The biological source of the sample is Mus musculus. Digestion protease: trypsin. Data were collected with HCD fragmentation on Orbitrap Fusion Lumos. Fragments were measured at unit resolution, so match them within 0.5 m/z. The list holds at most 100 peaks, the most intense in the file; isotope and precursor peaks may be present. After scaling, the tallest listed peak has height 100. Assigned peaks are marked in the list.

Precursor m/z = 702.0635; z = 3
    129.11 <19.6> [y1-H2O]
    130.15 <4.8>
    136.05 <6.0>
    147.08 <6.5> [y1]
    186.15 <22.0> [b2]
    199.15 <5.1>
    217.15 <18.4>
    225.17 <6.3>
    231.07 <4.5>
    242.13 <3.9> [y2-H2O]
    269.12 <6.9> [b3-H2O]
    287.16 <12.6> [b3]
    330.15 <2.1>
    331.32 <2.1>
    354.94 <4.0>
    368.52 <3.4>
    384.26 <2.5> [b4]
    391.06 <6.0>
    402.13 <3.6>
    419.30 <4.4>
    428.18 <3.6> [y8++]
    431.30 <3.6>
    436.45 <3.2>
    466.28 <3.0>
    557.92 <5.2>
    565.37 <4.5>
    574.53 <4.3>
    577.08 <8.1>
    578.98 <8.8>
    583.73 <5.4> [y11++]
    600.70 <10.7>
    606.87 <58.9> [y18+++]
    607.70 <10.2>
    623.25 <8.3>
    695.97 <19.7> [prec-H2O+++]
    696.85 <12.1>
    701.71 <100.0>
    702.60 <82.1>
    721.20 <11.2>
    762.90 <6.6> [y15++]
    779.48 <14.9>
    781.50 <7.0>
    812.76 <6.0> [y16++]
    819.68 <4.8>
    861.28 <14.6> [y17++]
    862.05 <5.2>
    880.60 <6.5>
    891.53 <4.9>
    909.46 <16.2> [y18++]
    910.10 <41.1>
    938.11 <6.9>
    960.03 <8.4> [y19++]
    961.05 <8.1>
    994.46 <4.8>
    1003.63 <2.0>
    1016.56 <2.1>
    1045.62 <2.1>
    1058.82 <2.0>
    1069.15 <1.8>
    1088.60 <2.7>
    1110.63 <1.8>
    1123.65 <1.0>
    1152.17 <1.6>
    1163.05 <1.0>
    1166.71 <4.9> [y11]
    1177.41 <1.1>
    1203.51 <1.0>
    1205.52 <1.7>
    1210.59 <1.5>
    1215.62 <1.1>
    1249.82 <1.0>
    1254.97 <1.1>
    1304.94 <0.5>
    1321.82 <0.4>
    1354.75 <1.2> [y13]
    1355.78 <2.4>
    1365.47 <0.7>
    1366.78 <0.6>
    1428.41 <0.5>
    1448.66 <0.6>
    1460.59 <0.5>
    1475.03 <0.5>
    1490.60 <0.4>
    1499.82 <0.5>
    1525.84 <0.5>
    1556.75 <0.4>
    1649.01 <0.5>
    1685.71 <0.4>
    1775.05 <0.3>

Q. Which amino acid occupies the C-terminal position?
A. The residue is lysine (K).

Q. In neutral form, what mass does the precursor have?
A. From (m/z − 1.00728) × 3 we get 2103.169 Da.

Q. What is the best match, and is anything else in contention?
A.
  GKTPPVAVTSPITHTAQSALK | 99%

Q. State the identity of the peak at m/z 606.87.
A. The peak at m/z 606.87 is y18+++: the last 18 residues (PPVAVTSPITHTAQSALK), charge 3+.

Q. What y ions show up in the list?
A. y1, y8, y11, y13, y15, y16, y17, y18 and y19.